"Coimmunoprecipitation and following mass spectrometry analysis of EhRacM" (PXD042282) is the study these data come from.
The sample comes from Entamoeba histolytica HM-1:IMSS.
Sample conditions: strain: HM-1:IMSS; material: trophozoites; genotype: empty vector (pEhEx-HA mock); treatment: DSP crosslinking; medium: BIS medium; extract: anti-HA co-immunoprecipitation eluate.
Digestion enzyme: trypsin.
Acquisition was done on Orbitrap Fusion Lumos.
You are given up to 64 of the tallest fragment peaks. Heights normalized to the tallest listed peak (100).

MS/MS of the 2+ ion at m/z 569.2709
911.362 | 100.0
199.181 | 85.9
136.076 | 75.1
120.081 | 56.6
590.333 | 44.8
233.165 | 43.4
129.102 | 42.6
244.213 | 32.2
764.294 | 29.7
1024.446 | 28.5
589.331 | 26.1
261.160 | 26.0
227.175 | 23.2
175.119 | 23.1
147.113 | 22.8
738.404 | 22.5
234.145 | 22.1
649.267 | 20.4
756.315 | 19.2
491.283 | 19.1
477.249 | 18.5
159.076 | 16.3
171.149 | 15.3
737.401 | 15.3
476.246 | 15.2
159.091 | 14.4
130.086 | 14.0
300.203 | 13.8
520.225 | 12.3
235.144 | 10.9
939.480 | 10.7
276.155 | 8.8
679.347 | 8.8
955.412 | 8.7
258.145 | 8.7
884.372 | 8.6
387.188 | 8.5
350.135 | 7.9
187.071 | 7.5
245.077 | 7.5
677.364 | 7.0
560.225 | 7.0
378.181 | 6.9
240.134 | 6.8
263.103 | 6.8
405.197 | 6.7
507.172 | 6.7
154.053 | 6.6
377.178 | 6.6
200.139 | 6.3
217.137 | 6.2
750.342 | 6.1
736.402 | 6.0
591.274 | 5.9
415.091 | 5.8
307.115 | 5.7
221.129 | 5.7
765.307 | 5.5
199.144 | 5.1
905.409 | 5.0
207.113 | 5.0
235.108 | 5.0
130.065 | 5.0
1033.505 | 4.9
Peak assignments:
147.113: y1+
276.155: y2+
405.197: y3+
520.225: y4+
649.267: y5+
764.294: y6+
911.362: y7+
1024.446: y8+
227.175: b2+
129.102: y1-H2O+
130.086: y1-NH3+
258.145: y2-H2O+
387.188: y3-H2O+
199.181: a2+
507.172: int. FDED
120.081: imm. F
Peptide candidates:
* ILFDEDEEK (near certain)
Modifications: none | Molecular formula: C50H76N10O20 | Mass error: +3.1 ppm | Bonds covered: 8 of 8 | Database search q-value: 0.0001 | From protein: Coatomer subunit delta (EHI_126990, A0A8U0WP69) | Residues: 237-245 | Precursor neutral mass: 1136.527 Da